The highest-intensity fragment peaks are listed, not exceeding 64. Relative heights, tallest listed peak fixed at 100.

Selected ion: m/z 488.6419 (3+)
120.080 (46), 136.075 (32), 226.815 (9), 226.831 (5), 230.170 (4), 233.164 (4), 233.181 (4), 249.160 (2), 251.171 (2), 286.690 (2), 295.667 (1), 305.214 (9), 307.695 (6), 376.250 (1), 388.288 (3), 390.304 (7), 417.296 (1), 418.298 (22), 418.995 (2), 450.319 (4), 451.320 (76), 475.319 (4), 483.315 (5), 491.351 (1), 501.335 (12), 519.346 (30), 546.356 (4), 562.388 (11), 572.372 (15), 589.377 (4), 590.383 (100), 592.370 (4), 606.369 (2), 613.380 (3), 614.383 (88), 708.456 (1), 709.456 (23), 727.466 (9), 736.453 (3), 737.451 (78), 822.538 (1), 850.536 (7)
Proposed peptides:
- (+304.21)-ITAFIYK(+304.21) - near certain
Elemental formula: C59[13C]14H116N10[15N]4O16
Calculated mass: 1462.9045 Da
Share of listed intensity explained: 89%
Bonds covered: 6 of 6
Measured neutral mass: 1462.904 Da
Order not fixed by the main ion series: none
Marked peaks: {"imm(F)": 120.080, "imm(Y)": 136.075, "intact tag": 305.214, "y2++": 307.695, "a1": 390.304, "b1": 418.298, "y1": 451.320, "a2": 491.351, "b2-H2O": 501.335, "b2": 519.346, "a3": 562.388, "b3-H2O": 572.372, "b3": 590.383, "y2": 614.383, "y3-H2O": 709.456, "y3": 727.466, "b4": 737.451, "a5": 822.538, "b5": 850.536}

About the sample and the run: The sample was digested using trypsin. Run on Orbitrap Fusion Lumos.